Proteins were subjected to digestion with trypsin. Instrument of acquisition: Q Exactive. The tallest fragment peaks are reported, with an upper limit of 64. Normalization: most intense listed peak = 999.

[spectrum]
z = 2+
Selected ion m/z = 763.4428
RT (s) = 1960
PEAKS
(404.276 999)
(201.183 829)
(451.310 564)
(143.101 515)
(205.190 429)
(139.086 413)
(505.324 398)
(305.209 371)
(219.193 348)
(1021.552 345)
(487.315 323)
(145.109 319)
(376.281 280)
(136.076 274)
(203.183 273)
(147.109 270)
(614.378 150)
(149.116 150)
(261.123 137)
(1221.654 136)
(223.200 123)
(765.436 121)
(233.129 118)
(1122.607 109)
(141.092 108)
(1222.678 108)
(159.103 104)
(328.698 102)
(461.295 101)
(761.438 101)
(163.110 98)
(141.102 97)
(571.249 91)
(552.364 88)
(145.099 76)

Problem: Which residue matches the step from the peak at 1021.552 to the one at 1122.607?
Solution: For a gap of 101.055, the match is threonine (T), with residue mass 101.048.

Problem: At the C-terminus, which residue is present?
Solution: K (lysine).

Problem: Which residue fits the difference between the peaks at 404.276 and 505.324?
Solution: Observed 101.048, residue mass 101.048, matched to threonine (T).

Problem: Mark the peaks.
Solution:
- y1 +K[iTRAQ8plex], 451.310
- y2 +Y, 614.378
- y3 +F, 761.438
- y5 +PY, 1021.552
- y6 +T, 1122.607
- b1 +[iTRAQ8plex]-V, 404.276
- b2 +T, 505.324
- b4 +PY, 765.436
- b2-H2O, 487.315
- a1, 376.281
- int PYFY, 571.249
- Imm-Y, 136.076
- whole tag, 305.209

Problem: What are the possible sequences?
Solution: {"[iTRAQ8plex]-VTPYFYK[iTRAQ8plex]": 0.98}

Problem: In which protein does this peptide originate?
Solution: GST omega 1 (A0A1X8VCG9), residues 98 to 104.

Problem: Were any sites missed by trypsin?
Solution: Zero.